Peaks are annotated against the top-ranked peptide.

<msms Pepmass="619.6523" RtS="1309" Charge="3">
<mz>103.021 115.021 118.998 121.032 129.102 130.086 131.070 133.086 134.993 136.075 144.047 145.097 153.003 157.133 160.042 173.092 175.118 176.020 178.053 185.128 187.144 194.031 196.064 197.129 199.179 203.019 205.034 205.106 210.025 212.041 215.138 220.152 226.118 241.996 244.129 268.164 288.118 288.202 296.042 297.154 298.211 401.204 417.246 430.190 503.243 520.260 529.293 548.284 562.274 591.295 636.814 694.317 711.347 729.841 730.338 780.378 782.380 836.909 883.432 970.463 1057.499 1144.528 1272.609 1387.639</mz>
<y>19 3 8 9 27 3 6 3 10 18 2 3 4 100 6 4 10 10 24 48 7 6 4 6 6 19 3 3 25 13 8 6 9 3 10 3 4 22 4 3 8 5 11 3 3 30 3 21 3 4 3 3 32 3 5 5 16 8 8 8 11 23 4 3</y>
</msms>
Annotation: 136.075 [immonium Y] | 145.097 [TA-CO internal] | 157.133 [a2] | 173.092 [TA internal] | 175.118 [y1] | 185.128 [b2] | 187.144 [LT-CO internal] | 197.129 [LT-H2O internal] | 215.138 [LT internal] | 244.129 [DK internal] | 288.118 [TAD internal] | 288.202 [y2] | 298.211 [b3] | 401.204 [LTAD internal] | 417.246 [y3] | 548.284 [y4] | 636.814 [y11²⁺] | 711.347 [y5] | 729.841 [y13²⁺] | 730.338 [y13²⁺ isotope] | 780.378 [y14²⁺] | 782.380 [y6] | 836.909 [y15²⁺] | 883.432 [y7] | 970.463 [y8] | 1057.499 [y9] | 1144.528 [y10] | 1272.609 [y11] | 1387.639 [y12]
Match: AILTADKSSSTAYMELR
Certainty: 99%
Theoretical neutral mass: 1855.9350 Da
Precursor mass error: +0.1 ppm
Share of listed intensity explained: 59%
Bond coverage: 15 of 16
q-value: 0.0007

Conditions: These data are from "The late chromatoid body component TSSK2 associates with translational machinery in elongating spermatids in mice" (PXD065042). Species: Mus musculus. Testis lysate in 1% Triton X-100; co-IP with anti-TSSK2 or mouse IgG on Protein G Dynabeads; on-bead digestion; nano-LC C18 40 min gradient; Q Exactive HF DDA top-10 HCD; Mascot/Proteome Discoverer search. Recorded for this sample: strain: C57BL/6; material: testis lysate; treatment: control mouse IgG immunoprecipitation; extract: co-immunoprecipitation on Protein G beads. Protease: trypsin. MS/MS on Q Exactive HF, fragmentation by HCD.